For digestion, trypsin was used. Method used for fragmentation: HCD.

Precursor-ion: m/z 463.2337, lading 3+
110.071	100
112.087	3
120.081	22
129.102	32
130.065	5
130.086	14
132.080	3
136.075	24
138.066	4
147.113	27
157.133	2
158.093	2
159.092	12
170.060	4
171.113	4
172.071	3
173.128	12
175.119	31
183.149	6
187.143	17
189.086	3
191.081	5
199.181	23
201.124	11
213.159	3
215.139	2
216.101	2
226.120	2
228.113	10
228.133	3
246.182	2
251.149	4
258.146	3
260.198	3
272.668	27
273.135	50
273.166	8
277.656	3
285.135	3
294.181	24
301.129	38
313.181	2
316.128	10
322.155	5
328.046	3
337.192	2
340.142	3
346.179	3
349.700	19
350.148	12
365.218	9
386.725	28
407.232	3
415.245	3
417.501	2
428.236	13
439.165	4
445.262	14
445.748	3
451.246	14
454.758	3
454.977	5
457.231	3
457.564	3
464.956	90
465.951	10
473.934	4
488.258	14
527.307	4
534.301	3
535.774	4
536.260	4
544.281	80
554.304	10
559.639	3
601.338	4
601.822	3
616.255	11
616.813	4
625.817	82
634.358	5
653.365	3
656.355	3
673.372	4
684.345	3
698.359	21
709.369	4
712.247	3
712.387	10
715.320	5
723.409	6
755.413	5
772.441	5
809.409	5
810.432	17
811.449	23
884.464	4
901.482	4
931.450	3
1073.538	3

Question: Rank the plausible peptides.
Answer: HYWEVEVGGRR
How sure: 0.99

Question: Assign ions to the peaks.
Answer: imm(H) 110.071; y10²⁺ 625.817; y9²⁺ 544.281; a2 273.135; b2 301.129; y1 175.119; y7²⁺ 386.725; y5²⁺ 272.668; imm(Y) 136.075; y4 445.262; y8²⁺ 451.246; y4-NH3 428.236; imm(W) 159.092; int. YW 350.148; b4 616.255; int. WE 316.128; int. YW-CO 322.155; b5 715.320; y7-NH3 755.413; y7 772.441; y6 673.372; y5-NH3 527.307; y10-H2O²⁺ 616.813; y8-NH3 884.464; y8 901.482; y9-NH3²⁺ 535.774; precursor-H2O³⁺ M+1 457.564; precursor-H2O³⁺ 457.231; imm(R-NH3) 112.087; y6²⁺ 337.192; y1-NH3 158.093

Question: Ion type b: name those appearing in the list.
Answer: b2, b4 and b5.

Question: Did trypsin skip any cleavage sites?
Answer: Missed after R10; count 1.

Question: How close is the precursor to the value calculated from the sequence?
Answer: Theory gives m/z 463.2337; the error is then 0.0 ppm.